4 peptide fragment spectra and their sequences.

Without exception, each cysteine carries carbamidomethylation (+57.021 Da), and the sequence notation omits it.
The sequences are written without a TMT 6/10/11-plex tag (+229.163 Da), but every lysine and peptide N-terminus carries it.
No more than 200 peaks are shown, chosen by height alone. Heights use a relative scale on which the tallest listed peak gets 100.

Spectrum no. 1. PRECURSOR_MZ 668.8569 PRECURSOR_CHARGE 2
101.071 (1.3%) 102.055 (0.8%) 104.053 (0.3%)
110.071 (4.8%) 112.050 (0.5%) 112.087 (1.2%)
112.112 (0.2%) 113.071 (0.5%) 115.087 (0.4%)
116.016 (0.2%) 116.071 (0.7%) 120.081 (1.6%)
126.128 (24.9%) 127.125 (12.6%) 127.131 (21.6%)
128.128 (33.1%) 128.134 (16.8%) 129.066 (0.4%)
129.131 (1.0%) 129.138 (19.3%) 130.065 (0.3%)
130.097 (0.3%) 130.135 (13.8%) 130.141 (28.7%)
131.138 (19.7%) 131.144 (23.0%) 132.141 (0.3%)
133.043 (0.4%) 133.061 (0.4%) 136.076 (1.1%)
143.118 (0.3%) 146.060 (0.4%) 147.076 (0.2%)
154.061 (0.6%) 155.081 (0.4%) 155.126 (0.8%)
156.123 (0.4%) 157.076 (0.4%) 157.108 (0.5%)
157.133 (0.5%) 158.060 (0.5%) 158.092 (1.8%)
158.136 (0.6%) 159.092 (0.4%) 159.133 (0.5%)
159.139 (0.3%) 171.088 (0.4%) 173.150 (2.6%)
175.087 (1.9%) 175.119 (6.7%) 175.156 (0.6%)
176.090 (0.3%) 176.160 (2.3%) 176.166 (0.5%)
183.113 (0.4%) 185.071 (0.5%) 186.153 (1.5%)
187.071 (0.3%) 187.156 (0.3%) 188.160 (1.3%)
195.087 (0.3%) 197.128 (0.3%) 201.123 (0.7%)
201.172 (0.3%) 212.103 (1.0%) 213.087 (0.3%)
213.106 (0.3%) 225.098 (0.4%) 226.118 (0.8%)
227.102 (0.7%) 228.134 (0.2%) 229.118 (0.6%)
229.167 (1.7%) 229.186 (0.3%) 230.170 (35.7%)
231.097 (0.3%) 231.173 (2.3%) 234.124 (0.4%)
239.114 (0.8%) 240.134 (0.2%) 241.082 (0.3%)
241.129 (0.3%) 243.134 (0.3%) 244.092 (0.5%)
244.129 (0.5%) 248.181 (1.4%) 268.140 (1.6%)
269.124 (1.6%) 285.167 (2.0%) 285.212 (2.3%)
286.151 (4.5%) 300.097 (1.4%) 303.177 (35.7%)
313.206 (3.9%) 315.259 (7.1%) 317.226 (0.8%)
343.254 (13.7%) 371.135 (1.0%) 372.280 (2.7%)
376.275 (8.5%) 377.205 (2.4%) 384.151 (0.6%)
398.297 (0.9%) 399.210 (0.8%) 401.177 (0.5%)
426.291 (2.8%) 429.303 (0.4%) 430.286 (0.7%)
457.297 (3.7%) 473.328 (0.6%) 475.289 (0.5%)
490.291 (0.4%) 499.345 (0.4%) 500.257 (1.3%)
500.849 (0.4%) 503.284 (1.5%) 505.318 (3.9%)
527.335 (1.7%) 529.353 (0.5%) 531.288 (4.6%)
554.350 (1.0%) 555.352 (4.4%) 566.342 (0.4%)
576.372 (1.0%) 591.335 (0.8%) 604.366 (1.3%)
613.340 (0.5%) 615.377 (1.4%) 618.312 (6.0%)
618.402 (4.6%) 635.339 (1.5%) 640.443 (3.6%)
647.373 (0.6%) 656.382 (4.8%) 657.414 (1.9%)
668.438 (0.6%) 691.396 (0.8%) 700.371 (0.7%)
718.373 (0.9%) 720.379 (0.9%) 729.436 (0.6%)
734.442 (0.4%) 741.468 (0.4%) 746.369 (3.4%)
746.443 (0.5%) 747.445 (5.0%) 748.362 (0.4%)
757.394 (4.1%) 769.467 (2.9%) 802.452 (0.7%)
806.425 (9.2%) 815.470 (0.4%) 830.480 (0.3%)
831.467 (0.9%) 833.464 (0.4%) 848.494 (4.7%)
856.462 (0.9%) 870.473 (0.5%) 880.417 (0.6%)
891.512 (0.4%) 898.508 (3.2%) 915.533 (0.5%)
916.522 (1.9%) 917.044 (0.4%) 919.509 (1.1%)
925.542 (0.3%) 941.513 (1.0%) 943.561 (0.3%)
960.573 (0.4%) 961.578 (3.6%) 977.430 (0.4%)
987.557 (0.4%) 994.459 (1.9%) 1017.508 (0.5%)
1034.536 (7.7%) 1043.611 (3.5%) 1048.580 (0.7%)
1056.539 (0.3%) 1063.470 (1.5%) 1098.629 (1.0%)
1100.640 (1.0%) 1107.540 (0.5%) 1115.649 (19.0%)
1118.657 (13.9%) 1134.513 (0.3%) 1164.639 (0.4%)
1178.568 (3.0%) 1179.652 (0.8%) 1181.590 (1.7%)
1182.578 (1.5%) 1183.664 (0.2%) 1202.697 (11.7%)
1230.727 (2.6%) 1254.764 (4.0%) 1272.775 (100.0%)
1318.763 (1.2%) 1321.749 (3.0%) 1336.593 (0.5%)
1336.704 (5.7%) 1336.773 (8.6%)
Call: INFSDLDQR
Probability: 99%
Molecular formula: C55[13C]4H94N15[15N]O19
Calculated mass: 1335.6986 Da
Error: +0.5 ppm
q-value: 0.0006
Ion assignments: 101.071 imm(Q), 112.087 imm(R-NH3), 120.081 imm(F), 126.128 reporter ion, 127.125 reporter ion, 127.131 reporter ion, 128.128 reporter ion, 128.134 reporter ion, 129.131 reporter ion, 129.138 reporter ion, 130.135 reporter ion, 130.141 reporter ion, 131.138 reporter ion, 131.144 reporter ion, 132.141 reporter ion M+1, 157.108 y1-H2O, 158.092 y1-NH3, 175.119 y1, 230.170 cleaved tag, 231.173 cleaved tag M+1, 285.167 y2-H2O, 286.151 y2-NH3, 303.177 y2, 315.259 a1, 343.254 b1, 401.177 y3-NH3, 429.303 a2, 457.297 b2, 531.288 y4, 576.372 a3, 604.366 b3, 691.396 b4, 806.425 b5, 880.417 y7, 891.512 a6, 919.509 b6, 977.430 y8-NH3, 994.459 y8, 1017.508 b7-NH3, 1034.536 b7, 1336.704 precursor

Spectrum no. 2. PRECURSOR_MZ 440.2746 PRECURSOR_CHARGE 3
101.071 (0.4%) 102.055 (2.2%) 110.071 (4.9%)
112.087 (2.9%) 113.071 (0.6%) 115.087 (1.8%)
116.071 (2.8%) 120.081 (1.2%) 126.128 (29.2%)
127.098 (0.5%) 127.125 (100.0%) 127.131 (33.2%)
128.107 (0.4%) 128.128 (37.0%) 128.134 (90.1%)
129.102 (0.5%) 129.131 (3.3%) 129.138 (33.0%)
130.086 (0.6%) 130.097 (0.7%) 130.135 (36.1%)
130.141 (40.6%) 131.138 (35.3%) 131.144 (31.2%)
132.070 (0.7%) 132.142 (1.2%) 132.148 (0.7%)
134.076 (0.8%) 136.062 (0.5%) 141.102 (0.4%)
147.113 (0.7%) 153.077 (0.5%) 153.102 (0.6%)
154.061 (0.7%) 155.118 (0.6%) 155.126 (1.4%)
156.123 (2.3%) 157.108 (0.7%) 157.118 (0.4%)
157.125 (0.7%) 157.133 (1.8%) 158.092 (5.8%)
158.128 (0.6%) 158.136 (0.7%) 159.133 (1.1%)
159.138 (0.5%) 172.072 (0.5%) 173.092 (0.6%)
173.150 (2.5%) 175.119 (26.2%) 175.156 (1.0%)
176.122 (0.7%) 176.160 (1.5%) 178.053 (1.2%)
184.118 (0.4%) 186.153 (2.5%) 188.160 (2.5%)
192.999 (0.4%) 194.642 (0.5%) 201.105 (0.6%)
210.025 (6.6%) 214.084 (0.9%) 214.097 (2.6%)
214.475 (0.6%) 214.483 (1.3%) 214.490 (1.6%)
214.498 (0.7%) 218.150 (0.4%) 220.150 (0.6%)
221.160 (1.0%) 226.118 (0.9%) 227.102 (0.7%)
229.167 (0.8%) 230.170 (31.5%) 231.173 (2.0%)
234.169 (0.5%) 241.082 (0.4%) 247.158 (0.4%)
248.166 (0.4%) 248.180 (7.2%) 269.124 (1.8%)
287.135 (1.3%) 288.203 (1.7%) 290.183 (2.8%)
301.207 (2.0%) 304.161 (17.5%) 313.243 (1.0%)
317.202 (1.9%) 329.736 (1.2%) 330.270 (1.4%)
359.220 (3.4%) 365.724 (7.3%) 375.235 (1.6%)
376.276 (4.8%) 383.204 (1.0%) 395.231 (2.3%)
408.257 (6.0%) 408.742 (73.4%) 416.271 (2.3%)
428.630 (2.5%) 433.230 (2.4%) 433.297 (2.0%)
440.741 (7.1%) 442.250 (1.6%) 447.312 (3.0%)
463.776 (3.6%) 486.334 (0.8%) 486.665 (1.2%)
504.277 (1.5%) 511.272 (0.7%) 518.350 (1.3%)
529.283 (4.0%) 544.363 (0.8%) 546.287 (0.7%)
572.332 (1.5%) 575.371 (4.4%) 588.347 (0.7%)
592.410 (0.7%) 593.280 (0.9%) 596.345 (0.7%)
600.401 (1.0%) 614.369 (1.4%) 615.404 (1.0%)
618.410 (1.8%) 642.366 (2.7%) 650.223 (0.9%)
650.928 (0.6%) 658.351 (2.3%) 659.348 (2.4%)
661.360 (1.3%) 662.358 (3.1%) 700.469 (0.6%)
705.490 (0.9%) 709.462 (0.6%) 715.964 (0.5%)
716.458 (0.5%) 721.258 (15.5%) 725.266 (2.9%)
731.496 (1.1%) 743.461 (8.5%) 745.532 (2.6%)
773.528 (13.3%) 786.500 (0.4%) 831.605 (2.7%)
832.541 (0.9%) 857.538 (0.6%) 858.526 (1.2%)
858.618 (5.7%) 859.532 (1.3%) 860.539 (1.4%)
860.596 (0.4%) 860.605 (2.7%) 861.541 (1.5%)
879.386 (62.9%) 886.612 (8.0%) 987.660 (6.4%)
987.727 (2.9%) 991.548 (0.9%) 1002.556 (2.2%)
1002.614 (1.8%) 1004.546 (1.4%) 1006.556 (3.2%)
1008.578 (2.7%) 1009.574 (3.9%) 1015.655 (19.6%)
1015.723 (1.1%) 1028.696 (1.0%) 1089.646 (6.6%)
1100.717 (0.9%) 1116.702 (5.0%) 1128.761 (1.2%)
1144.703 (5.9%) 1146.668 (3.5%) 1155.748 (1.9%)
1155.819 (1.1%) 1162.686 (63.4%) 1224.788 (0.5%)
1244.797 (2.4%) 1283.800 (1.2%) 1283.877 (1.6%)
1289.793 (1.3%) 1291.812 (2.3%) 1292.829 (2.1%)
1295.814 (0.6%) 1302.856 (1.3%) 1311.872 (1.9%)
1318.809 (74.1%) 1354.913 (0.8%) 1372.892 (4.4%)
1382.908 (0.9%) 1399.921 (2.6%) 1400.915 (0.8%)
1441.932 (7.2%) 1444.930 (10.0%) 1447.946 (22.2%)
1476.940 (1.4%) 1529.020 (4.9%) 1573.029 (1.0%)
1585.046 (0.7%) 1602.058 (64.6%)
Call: SVKIEER
Probability: 90%
Molecular formula: C52[13C]8H105N13[15N]2O17
Calculated mass: 1317.8022 Da
Error: -0.2 ppm
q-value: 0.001
Ion assignments: 102.055 imm(E), 112.087 imm(R-NH3), 126.128 reporter ion, 127.125 reporter ion, 127.131 reporter ion, 128.128 reporter ion, 128.134 reporter ion, 129.131 reporter ion, 129.138 reporter ion, 130.135 reporter ion, 130.141 reporter ion, 131.138 reporter ion, 131.144 reporter ion, 132.142 reporter ion M+1, 132.148 reporter ion M+1, 157.108 y1-H2O, 158.092 y1-NH3, 175.119 y1, 176.122 y1 M+1, 230.170 cleaved tag, 231.173 cleaved tag M+1, 287.135 y2-NH3, 304.161 y2, 317.202 b1, 416.271 b2, 546.287 y4, 745.532 a3, 773.528 b3, 858.618 a4, 886.612 b4, 987.660 a5, 1002.614 y6, 1015.655 b5, 1116.702 a6, 1144.703 b6, 1318.809 precursor

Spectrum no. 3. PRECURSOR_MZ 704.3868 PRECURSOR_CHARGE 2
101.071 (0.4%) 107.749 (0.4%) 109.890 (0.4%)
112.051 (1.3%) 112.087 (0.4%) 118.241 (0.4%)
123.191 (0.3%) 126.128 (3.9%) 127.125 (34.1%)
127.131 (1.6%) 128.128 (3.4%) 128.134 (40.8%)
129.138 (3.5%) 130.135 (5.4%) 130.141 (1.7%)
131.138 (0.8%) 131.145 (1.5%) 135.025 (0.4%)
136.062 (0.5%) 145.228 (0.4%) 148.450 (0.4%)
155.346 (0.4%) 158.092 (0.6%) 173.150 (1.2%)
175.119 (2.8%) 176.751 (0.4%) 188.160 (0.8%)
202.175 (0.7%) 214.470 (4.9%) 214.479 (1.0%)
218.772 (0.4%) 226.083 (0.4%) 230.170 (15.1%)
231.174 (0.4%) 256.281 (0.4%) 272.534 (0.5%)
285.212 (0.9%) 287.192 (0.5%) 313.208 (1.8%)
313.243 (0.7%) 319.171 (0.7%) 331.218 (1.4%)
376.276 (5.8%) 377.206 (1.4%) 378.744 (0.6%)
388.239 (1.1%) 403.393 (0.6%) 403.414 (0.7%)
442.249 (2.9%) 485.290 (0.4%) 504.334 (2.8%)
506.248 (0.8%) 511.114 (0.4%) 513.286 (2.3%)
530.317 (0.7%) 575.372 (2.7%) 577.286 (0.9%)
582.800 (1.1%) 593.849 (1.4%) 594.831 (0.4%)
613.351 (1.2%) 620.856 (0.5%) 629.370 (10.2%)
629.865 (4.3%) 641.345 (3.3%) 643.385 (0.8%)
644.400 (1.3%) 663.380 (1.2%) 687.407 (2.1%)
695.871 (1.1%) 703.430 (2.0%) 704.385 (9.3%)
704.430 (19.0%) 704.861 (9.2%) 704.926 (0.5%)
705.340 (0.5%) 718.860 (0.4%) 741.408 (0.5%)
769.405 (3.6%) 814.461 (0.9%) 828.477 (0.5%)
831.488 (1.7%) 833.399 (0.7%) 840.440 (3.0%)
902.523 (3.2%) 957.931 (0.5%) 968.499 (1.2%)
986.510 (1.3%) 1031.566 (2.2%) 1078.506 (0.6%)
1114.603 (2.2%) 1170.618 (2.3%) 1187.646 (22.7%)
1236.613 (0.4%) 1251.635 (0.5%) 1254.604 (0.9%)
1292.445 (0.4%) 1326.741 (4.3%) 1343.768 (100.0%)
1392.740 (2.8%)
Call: M(ox)EAQQAQK
Probability: 90%
Molecular formula: C53[13C]8H104N14[15N]2O19S
Calculated mass: 1406.7593 Da
Error: -0.2 ppm
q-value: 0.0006
Ion assignments: 101.071 imm(Q), 126.128 reporter ion, 127.125 reporter ion, 127.131 reporter ion, 128.128 reporter ion, 128.134 reporter ion, 129.138 reporter ion, 130.135 reporter ion, 130.141 reporter ion, 131.138 reporter ion, 131.145 reporter ion, 230.170 cleaved tag, 231.174 cleaved tag M+1, 376.276 y1, 377.206 b1, 442.249 b2-CH4SO, 504.334 y2, 506.248 b2, 513.286 b3-CH4SO, 575.372 y3, 577.286 b3, 641.345 b4-CH4SO, 695.871 precursor-NH3++, 704.385 precursor++, 769.405 b5-CH4SO, 814.461 y5-NH3, 831.488 y5, 833.399 b5, 840.440 b6-CH4SO, 902.523 y6, 968.499 b7-CH4SO, 1031.566 y7

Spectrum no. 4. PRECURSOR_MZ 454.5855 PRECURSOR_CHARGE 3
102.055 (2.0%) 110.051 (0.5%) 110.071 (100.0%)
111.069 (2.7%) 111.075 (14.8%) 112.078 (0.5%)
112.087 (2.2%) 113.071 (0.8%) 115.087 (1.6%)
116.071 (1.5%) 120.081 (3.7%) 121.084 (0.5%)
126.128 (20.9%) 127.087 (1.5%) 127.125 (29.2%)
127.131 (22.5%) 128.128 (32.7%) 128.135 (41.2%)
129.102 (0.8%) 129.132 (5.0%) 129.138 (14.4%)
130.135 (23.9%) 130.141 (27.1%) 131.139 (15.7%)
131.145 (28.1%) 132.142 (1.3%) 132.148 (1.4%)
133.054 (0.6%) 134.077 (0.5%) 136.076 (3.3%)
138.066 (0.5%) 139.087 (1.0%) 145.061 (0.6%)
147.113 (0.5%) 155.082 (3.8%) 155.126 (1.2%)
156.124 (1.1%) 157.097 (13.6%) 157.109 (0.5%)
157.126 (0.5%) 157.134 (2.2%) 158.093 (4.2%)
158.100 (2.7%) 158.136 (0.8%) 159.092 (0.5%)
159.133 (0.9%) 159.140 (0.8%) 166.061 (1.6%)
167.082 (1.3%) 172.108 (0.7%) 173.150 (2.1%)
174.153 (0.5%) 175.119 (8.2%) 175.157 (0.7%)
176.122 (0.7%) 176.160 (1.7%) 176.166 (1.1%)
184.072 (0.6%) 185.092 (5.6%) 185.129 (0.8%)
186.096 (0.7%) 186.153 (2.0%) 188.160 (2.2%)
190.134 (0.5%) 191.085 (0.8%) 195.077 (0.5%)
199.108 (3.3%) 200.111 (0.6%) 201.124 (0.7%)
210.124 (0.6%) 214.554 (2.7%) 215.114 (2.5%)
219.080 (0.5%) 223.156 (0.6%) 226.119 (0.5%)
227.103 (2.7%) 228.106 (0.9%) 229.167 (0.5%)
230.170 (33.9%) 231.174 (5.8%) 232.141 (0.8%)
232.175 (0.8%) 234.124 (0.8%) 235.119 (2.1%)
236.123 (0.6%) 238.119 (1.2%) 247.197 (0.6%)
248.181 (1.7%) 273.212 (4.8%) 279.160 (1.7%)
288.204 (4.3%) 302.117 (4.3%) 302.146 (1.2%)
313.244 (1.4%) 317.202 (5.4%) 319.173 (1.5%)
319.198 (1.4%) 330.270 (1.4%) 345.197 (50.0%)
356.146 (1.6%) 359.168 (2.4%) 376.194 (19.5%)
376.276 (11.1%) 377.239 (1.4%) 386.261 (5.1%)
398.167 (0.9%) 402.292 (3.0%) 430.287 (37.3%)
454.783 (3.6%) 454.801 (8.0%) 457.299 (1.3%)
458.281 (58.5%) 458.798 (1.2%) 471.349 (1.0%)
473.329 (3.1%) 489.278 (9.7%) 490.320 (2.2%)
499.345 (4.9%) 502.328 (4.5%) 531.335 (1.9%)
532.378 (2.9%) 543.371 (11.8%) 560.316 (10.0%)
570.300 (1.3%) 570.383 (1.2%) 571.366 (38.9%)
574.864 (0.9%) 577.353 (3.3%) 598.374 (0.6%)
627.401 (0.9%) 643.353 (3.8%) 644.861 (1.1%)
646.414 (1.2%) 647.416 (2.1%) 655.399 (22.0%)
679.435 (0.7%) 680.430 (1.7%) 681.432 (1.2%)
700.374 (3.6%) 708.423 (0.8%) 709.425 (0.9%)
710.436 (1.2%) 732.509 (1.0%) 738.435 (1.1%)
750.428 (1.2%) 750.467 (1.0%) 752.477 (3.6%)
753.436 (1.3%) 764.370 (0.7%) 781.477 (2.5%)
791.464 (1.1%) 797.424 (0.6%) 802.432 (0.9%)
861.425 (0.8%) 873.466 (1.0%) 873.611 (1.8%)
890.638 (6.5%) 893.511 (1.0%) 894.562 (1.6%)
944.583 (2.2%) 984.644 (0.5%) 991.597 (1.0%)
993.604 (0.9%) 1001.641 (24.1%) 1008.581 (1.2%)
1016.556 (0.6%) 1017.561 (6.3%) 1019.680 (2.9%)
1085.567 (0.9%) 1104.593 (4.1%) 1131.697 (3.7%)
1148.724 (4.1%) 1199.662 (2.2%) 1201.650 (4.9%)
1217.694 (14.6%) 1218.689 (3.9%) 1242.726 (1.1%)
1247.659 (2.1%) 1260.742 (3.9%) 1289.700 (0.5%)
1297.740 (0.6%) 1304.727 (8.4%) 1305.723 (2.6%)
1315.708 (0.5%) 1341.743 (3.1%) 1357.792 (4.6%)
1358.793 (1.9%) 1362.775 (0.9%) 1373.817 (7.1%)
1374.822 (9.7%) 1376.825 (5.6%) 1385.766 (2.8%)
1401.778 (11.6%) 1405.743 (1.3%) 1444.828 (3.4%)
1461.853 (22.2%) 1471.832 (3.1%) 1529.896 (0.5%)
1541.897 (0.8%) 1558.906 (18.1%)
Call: SLAPGM(ox)ALGSGR
Probability: 99%
Molecular formula: C54[13C]4H101N16[15N]O18S
Calculated mass: 1360.7336 Da
Error: +0.8 ppm
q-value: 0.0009
Ion assignments: 112.087 imm(R-NH3), 126.128 reporter ion, 127.125 reporter ion, 127.131 reporter ion, 128.128 reporter ion, 128.135 reporter ion, 129.132 reporter ion, 129.138 reporter ion, 130.135 reporter ion, 130.141 reporter ion, 131.139 reporter ion, 131.145 reporter ion, 132.142 reporter ion M+1, 132.148 reporter ion M+1, 157.109 y1-H2O, 158.093 y1-NH3, 175.119 y1, 176.122 y1 M+1, 215.114 y2-NH3, 230.170 cleaved tag, 231.174 cleaved tag M+1, 232.141 y2, 232.175 cleaved tag M+2, 302.146 y3-NH3, 317.202 b1, 319.173 y3, 359.168 y4-NH3, 376.194 y4, 402.292 a2, 430.287 b2, 473.329 a3, 489.278 y5, 560.316 y6, 570.383 a4, 598.374 b4, 627.401 a5, 643.353 y7-CH4SO, 655.399 b5, 700.374 y8-CH4SO, 738.435 b6-CH4SO, 764.370 y8, 797.424 y9-CH4SO, 802.432 b6, 861.425 y9, 873.466 b7

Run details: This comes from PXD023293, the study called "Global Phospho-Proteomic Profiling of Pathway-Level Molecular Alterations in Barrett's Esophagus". The origin of the sample is Homo sapiens. The proteins had been digested by trypsin. Data acquired on Q Exactive HF-X. Fragment peaks have been charge-reduced to 1+ wherever their charge could be determined.